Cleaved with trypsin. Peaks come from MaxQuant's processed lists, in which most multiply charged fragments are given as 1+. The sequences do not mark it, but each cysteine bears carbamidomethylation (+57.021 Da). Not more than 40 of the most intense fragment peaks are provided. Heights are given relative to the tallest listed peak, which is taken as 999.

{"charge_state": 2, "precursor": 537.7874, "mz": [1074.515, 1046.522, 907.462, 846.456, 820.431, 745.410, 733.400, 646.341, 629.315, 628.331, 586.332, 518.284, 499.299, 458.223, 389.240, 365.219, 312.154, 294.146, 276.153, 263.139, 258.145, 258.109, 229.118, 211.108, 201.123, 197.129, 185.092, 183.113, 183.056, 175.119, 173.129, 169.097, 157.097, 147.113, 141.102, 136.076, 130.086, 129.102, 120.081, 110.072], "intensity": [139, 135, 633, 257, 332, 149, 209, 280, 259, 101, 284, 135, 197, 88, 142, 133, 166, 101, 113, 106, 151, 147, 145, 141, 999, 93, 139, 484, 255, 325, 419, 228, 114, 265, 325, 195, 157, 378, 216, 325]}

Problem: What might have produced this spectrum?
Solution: EVTVQELEK
Probability: 99%

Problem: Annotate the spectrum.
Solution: 129.102 -> y1-H2O; 130.086 -> y1-NH3; 147.113 -> y1; 201.123 -> a2; 211.108 -> b2-H2O; 229.118 -> b2; 258.145 -> y2-H2O; 276.153 -> y2; 312.154 -> b3-H2O; 389.240 -> y3; 458.223 -> internal TVQE; 518.284 -> y4; 628.331 -> y5-H2O; 629.315 -> y5-NH3; 646.341 -> y5; 745.410 -> y6; 846.456 -> y7

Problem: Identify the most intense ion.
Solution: m/z 201.123 is assigned as a2, that is, the first 2 residues (EV), charge 1+, minus CO.

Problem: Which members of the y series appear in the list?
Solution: y1, y2, y3, y4, y5, y6 and y7.